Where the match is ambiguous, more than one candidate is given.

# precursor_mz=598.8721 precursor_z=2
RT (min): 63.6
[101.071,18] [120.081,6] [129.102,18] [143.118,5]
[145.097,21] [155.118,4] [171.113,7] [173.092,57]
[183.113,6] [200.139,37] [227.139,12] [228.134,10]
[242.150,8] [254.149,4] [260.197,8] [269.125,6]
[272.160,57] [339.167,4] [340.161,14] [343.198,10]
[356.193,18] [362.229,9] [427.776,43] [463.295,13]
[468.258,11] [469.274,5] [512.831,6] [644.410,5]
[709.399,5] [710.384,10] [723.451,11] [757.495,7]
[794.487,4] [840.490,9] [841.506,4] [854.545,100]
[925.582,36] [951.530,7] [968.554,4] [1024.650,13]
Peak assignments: {"int. AV-CO": 143.118, "a2": 145.097, "int. AV": 171.113, "b2": 173.092, "int. AVA": 242.150, "b3-H2O": 254.149, "y2": 260.197, "b3": 272.160, "b4": 343.198, "y7²⁺": 427.776, "y8²⁺": 463.295, "b9²⁺": 469.274, "y9²⁺": 512.831, "y5": 644.410, "int. PIERVK": 723.451, "y6": 757.495, "y7": 854.545, "y8": 925.582, "y9": 1024.650}
Sequence: TAVAPIERVKL (confidence 99%)
Modified residues: none; Elemental formula: C54H97N15O15; Theoretical neutral mass: 1195.7289 Da; Mass error: +0.7 ppm; Bond coverage: 6 of 10; Observed mass: 1195.730 Da; Termini: one end was not made by the enzyme

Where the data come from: Sample: Homo sapiens. Conditions of this sample: material: prefrontal cortex, sarkosyl-insoluble filament extract; clinical group: FTLD-TDP type C; extract: sarkosyl-insoluble, chymotrypsin digest; fraction: 3. Proteolysis was carried out with chymotrypsin. Precursors were fragmented using HCD; instrument: Q Exactive Plus.